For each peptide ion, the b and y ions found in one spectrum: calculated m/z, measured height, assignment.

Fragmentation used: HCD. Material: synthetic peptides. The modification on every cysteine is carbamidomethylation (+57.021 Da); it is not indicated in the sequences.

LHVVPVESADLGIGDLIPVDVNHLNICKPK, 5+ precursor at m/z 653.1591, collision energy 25
147.113	1	y1
244.166	2	y2
251.150	1	b2
273.674	2	b5^2+
323.208	1	b6^2+
350.219	3	b3
372.261	1	y3
387.729	3	b7^2+
408.229	1	y10^3+
431.245	3	b8^2+
436.755	1	y7^2+
449.287	10	b4
466.764	1	b9^2+
511.945	29	y13^3+
524.277	5	b10^2+
532.291	1	y4
546.340	2	b5
549.640	1	y14^3+
562.306	1	y9^2+
580.819	3	b11^2+
609.330	6	b12^2+
611.840	1	y10^2+
644.684	1	y17^3+
645.408	6	b6
665.872	4	b13^2+
669.353	5	y11^2+
682.379	1	y18^3+
694.383	1	b14^2+
701.386	1	y19^3+
718.888	2	y12^2+
739.080	1	y20^3+
751.896	11	b15^2+
759.418	4	y6
767.414	100	y13^2+
774.451	6	b7
777.423	1	y21^3+
801.102	1	y22^3+
808.438	5	b16^2+
823.956	7	y14^2+
830.112	1	y23^3+
861.483	1	b8
864.980	1	b17^2+
872.502	1	y7
873.127	1	y24^3+
873.138	1	b25^3+
880.498	2	y15^2+
932.520	1	b9
938.011	2	y16^2+
938.500	2	y26^3+
966.522	10	y17^2+
1009.561	1	y8
1023.064	1	y18^2+
1047.547	7	b10
1051.575	2	y19^2+
1123.604	1	y9
1160.631	1	b11
1165.630	1	y21^2+
1217.652	3	b12
1222.672	1	y10
1330.737	1	b13
1337.699	1	y11
1502.785	1	b15
1533.821	1	y13
1615.869	1	b16

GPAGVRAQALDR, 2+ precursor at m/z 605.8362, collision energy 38
155.081	36	b2
175.119	100	y1
226.119	14	b3
283.140	10	b4
290.146	6	y2
337.185	1	y6^2+
382.208	7	b5
403.230	4	y3
404.725	2	b9^2+
464.770	1	y8^2+
474.267	8	y4
493.281	6	y9^2+
528.799	2	y10^2+
538.310	7	b6
577.325	2	y11^2+
602.326	7	y5
609.347	5	b7
673.363	27	y6
737.405	9	b8
808.442	16	b9
921.526	10	b10
1036.553	56	b11

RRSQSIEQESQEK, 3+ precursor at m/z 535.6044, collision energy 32
147.113	41	y1
264.654	5	b4^2+
276.155	15	y2
364.712	7	b6^2+
429.233	25	b7^2+
491.246	14	y4
493.262	28	b8^2+
557.784	70	b9^2+
601.300	49	b10^2+
620.289	6	y5
665.329	89	b11^2+
729.850	100	b12^2+
748.347	8	y6
857.459	5	b7
877.390	8	y7

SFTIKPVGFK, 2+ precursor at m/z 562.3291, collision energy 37
147.113	25	y1
235.108	47	b2
274.166	1	y5^2+
294.181	10	y2
336.155	28	b3
338.213	4	y6^2+
351.203	29	y3
394.755	2	y7^2+
445.279	12	y8^2+
449.239	1	b4
450.271	9	y4
518.813	5	y9^2+
547.324	100	y5
577.334	1	b5
674.387	1	b6
675.419	35	y6
773.456	1	b7
788.503	12	y7
830.477	2	b8
889.551	19	y8
977.545	1	b9
1036.619	1	y9

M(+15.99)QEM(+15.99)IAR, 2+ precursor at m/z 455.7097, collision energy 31
175.119	47	y1
246.156	56	y2
276.101	34	b2
359.240	38	y3
405.144	7	b3
506.276	68	y4
635.318	100	y5
763.377	23	y6

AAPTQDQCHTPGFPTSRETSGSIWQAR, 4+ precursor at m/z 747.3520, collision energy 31
143.081	12	b2
175.119	5	y1
240.134	1	b3
374.215	1	y3
525.934	1	y14^3+
560.294	4	y4
574.957	1	y15^3+
626.315	9	y17^3+
659.997	1	y18^3+
689.347	2	y12^2+
705.684	1	y19^3+
712.326	34	b7
739.871	3	y13^2+
760.410	1	y6
788.397	35	y14^2+
801.713	3	y21^3+
817.432	1	y7
840.056	7	y22^3+
861.932	4	y15^2+
871.731	3	b24^3+
872.357	2	b8
882.742	9	y23^3+
890.442	11	y16^2+
904.464	2	y8
914.417	4	b25^3+
916.425	22	y24^3+
938.969	100	y17^2+
948.775	27	y25^3+
972.454	1	y26^3+
989.492	13	y18^2+
1005.511	2	y9
1058.022	4	y19^2+
1134.554	1	y10
1138.037	2	y20^2+
1259.580	1	y22^2+

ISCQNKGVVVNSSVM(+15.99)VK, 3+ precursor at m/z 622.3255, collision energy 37
147.113	28	y1
201.123	32	b2
246.181	26	y2
361.154	5	b3
366.179	3	b6^2+
393.217	72	y3
394.690	9	b7^2+
444.224	9	b8^2+
489.213	8	b4
492.285	34	y4
493.758	3	b9^2+
579.317	37	y5
631.860	3	y12^2+
666.349	67	y6
731.350	15	b6
780.392	100	y7
788.372	57	b7
876.443	5	y16^2+
879.460	44	y8
887.440	85	b8
978.529	19	y9
986.509	31	b9
1077.597	3	y10
1134.619	15	y11
1262.714	3	y12

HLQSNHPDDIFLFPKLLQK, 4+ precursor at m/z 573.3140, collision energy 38
147.113	43	y1
251.150	100	b2
275.171	9	y2
363.747	29	y6^2+
388.255	15	y3
437.281	4	y7^2+
501.340	26	y4
522.728	19	b9^2+
579.270	48	b10^2+
580.284	21	b5
629.434	15	y5
652.805	39	b11^2+
709.347	10	b12^2+
717.343	8	b6
726.487	61	y6
831.407	5	b14^2+
873.556	14	y7
1157.533	5	b10

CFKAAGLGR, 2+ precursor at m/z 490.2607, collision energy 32
175.119	9	y1
232.140	3	y2
308.106	14	b2
336.711	17	y7^2+
345.224	2	y3
402.246	19	y4
410.245	8	y8^2+
436.201	3	b3
473.283	46	y5
507.238	9	b4
544.320	100	y6
578.276	2	b5
635.297	1	b6
672.415	66	y7
748.381	1	b7
805.403	1	b8
819.484	7	y8

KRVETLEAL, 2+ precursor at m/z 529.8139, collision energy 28
132.102	34	y1
203.139	53	y2
285.203	2	b2
307.685	1	b5^2+
332.182	5	y3
364.227	12	b6^2+
384.272	1	b3
428.748	55	b7^2+
445.266	1	y4
464.267	100	b8^2+
513.314	9	b4
546.313	1	y5
614.362	7	b5
727.446	30	b6
774.424	1	y7
856.489	81	b7
927.526	33	b8
930.525	1	y8

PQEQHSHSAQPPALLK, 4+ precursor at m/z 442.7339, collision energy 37
147.113	79	y1
226.119	54	b2
260.197	53	y2
271.189	8	y5^2+
282.128	11	b7^3+
311.139	22	b8^3+
319.715	31	y6^2+
334.818	10	b9^3+
355.161	26	b3
373.281	30	y3
422.688	53	b7^2+
444.318	29	y4
466.204	78	b8^2+
483.220	11	b4
501.723	35	b9^2+
541.371	100	y5
565.752	22	b10^2+
620.279	17	b5
638.424	79	y6
707.311	17	b6
931.402	6	b8

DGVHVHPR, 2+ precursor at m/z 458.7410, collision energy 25
175.119	6	y1
272.172	33	y2
323.183	94	y5^2+
372.717	8	y6^2+
401.228	100	y7^2+
409.183	26	b4
409.231	45	y3
508.299	33	y4
645.358	31	y5